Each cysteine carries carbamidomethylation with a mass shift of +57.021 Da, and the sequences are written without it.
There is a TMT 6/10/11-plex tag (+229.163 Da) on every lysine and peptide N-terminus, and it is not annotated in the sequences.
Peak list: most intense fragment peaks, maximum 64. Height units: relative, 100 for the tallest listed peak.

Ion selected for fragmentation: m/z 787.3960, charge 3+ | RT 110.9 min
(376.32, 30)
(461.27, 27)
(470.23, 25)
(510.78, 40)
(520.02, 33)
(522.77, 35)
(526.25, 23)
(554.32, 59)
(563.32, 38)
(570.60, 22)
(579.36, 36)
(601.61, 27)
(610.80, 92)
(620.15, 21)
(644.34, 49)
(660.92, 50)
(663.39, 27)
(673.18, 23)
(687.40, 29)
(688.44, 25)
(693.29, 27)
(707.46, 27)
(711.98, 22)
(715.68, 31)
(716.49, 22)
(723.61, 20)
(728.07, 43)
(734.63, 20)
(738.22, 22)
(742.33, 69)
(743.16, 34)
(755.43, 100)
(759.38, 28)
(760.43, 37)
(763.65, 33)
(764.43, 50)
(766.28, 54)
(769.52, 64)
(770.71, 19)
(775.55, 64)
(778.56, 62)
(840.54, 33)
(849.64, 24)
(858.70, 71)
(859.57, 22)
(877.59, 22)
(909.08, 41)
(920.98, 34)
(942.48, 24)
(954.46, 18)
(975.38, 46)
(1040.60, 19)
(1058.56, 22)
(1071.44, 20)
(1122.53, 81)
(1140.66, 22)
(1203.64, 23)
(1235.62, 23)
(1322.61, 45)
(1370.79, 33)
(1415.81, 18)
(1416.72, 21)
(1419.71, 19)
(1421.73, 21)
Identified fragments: y4 at 526.25, y5 +F at 673.18, y6 +S at 760.43, y8 +SQ at 975.38, y9 +F at 1122.53, y10 +I at 1235.62, y11 +S at 1322.61, y12 +V at 1421.73, y15++ +GHT at 858.70, b4 at 644.34, b7++ +GHT at 470.23, b8++ +V at 520.02, b9++ +S at 563.32, b10++ +I at 620.15, b11++ +F at 693.29, b12-H2O++ at 728.07, b15-H2O++ at 909.08, y14+++ or b9-H2O++ at 554.32
Leading candidate: EAVDGHTVSIFSQSFYTSR, 0.99
Elemental formula: C102[13C]4H159N26[15N]O34; Error: +0.6 ppm; Share of listed intensity explained: 31%; Bonds covered: 9 of 18; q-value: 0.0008; Measured neutral mass: 2359.166 Da; Order taken from the database: E1-D4, G5-T7, S12-Q13, Y16-R19

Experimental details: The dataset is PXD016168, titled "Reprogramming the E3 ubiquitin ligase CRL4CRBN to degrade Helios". The material is from Homo sapiens. Recorded for this sample: run type: fraction series; strain: Jurkat; material: cells; health: T-cell acute lymphoblastic leukemia cell line; time: 4 hours; tmt channels: vehicle (DMSO) x3, ALV1 1 µM, ALV2 1 µM; fraction: 3. Enzyme: trypsin. Mass spectrometer: Orbitrap Fusion Lumos. Fragmentation method: CID. MS2 resolution: low (0.5 m/z tolerance).